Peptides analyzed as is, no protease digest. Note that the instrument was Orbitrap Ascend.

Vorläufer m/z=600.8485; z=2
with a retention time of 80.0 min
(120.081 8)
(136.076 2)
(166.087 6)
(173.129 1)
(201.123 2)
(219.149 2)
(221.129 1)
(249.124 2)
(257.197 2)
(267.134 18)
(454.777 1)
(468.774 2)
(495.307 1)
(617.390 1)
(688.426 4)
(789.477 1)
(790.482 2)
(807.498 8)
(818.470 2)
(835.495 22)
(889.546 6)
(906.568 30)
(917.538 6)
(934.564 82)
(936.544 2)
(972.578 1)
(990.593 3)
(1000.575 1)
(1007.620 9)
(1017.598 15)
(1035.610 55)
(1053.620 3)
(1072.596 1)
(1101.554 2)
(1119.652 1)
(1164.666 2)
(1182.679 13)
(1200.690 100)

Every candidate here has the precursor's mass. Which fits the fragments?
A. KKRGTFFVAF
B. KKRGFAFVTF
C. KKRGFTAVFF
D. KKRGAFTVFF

Option: B; peptide: KKRGFAFVTF. Per candidate, the matched b and y ions number 4 for A, 9 for B, 6 for C and 6 for D.

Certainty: 99%
Peak identities:
| m/z | ion |
|---|---|
| 120.08 | immonium F |
| 166.09 | y1 |
| 173.13 | VT-CO internal |
| 201.12 | VT internal |
| 249.12 | y2-H2O |
| 257.20 | b2 |
| 267.13 | y2 |
| 617.39 | b5 |
| 688.43 | b6 |
| 807.50 | a7 |
| 818.47 | b7-NH3 |
| 835.50 | b7 |
| 906.57 | a8 |
| 917.54 | b8-NH3 |
| 934.56 | b8 |
| 1007.62 | a9 |
| 1017.60 | b9-H2O |
| 1035.61 | b9 |
| 1072.60 | y9 |
| 1200.69 | p |